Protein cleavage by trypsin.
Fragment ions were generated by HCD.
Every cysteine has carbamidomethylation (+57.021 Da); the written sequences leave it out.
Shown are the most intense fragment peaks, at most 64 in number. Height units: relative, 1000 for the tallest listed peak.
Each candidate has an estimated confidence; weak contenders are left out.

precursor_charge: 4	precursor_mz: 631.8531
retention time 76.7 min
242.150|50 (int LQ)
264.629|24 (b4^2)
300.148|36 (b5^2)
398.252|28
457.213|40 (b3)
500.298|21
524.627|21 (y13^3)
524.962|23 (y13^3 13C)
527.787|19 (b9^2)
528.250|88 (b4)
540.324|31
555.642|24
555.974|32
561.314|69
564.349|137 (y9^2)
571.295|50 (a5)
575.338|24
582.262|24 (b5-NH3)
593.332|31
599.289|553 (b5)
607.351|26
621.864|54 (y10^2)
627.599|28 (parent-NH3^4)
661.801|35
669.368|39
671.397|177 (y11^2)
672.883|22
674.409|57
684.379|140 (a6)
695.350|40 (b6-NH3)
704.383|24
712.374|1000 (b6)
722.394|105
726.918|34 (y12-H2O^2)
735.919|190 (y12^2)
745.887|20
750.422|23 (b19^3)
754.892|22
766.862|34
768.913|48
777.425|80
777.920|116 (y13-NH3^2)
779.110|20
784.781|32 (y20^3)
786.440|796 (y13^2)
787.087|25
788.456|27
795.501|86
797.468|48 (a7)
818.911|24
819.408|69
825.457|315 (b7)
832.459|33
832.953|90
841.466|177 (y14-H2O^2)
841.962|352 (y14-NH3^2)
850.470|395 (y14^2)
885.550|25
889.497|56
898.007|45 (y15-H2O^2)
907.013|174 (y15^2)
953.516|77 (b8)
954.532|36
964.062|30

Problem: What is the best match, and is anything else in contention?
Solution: {"(+43.01)-EQRAAILQTEVDALRLRLEEK": "99%"}